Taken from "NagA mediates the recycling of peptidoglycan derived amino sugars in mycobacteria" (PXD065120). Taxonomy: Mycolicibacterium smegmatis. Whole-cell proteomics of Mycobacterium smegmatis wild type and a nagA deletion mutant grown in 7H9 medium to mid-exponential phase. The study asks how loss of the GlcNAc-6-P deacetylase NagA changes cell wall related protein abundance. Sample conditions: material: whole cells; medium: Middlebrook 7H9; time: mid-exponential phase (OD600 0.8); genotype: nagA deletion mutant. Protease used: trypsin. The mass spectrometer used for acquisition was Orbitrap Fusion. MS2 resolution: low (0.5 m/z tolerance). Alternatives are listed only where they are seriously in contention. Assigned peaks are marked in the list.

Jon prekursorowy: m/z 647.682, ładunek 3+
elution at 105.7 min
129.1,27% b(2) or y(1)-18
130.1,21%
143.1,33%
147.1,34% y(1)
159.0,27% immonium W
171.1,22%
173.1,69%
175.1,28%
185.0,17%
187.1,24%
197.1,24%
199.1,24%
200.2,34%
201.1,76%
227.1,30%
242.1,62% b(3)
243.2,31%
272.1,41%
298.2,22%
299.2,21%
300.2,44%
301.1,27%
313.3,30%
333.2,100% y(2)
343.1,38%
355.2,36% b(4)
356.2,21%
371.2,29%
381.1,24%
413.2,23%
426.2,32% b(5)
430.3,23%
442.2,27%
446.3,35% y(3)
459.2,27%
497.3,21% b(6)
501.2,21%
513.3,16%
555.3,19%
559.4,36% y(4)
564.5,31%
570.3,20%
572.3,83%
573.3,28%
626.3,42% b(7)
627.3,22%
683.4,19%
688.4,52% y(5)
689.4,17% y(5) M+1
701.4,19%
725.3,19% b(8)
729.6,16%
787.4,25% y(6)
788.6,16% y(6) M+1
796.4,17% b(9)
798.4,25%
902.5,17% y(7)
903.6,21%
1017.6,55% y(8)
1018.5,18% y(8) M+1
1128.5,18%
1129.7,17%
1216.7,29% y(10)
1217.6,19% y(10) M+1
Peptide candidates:
1. AGLLAAEVAQDDVELLWK 99%
PTMs: none | Elemental formula: C88H141N21O28 | Monoisotopic mass: 1940.0255 Da | Share of listed intensity explained: 38% | Cleavages seen: 15 of 17 | Source protein: 3-isopropylmalate dehydratase small subunit (leuD, A0QUZ0) | Location: 108-125 | Protein's organism: Mycolicibacterium smegmatis | Neutral mass: 1940.024 Da | Order taken from the database: A1-L3